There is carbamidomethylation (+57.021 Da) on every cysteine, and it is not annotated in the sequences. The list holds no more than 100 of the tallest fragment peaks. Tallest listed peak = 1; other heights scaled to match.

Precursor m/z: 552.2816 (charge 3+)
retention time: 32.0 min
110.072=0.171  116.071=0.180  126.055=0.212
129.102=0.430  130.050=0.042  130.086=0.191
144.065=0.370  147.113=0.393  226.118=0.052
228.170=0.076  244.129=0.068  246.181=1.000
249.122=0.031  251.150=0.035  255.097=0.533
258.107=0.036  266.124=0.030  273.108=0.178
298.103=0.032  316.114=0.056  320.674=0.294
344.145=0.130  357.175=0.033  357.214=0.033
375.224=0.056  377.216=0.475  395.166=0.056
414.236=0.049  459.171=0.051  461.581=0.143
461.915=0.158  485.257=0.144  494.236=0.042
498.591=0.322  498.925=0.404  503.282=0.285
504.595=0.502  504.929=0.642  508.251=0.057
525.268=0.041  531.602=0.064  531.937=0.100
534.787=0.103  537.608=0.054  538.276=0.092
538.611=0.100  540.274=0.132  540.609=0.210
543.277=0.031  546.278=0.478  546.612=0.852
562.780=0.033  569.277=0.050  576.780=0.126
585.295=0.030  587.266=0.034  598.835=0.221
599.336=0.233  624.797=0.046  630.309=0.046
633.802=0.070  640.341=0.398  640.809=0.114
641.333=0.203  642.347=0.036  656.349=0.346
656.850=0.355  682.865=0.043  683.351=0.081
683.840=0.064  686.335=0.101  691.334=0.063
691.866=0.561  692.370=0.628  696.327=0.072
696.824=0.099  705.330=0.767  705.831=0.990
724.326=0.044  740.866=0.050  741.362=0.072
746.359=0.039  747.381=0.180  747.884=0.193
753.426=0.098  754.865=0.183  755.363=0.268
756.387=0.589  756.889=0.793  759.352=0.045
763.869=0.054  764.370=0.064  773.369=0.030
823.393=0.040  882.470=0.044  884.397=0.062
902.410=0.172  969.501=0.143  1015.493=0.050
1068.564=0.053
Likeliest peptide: (ac)-TEADKVSELHQEVK 0.99
Modifications: acetylation on the N-terminus
Calculated mass: 1653.8210 Da
Precursor mass error: +1.2 ppm
Share of listed intensity explained: 85%
Backbone bonds with an ion: 13 of 13
Source protein: Protein kinase C and casein kinase substrate in neurons protein 1 (PACSIN1, Q9BY11)
Residues: 89-102
Protein's organism: Homo sapiens
Order not fixed by the main ion series: none
Fragment assignments: 147.113 y1, 246.181 y2, 375.224 y3, 503.282 y4, 640.341 y5, 320.674 y5++, 753.426 y6, 377.216 y6++, 882.470 y7, 969.501 y8, 485.257 y8++, 1068.564 y9, 534.787 y9++, 598.835 y10++, 656.349 y11++, 691.866 y12++, 461.581 y12+++, 756.387 y13++, 504.595 y13+++, 144.065 b1, 273.108 b2, 344.145 b3, 459.171 b4, 587.266 b5, 686.335 b6, 773.369 b7, 902.410 b8, 1015.493 b9, 508.251 b9++, 576.780 b10++, 640.809 b11++, 705.330 b12++, 754.865 b13++, 129.102 y1-H2O, 130.086 y1-NH3, 228.170 y2-H2O, 357.214 y3-H2O, 682.865 y12-H2O++, 683.351 y12-NH3++, 747.381 y13-H2O++, 255.097 b2-H2O, 755.363 b7-H2O, 884.397 b8-H2O, 696.327 b12-H2O++, 116.071 a1, 546.278 precursor-H2O+++, 244.129 int(DK), 251.150 int(LH), 258.107 int(QE), 266.124 int(HQ), 298.103 int(EAD-H2O), 316.114 int(EAD), 357.175 int(QEV), 395.166 int(HQE), 414.236 int(ADKV), 494.236 int(HQEV), 110.072 Imm-H, 461.915 y12+++ 13C, 504.929 y13+++ 13C, 546.612 precursor-H2O+++ 13C, 599.336 y10++ 13C, 656.850 y11++ 13C, 692.370 y12++ 13C, 696.824 b12-H2O++ 13C, 705.831 b12++ 13C, 747.884 y13-H2O++ 13C, 756.889 y13++ 13C

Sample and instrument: This sample is of Homo sapiens origin. The data were collected using HCD fragmentation.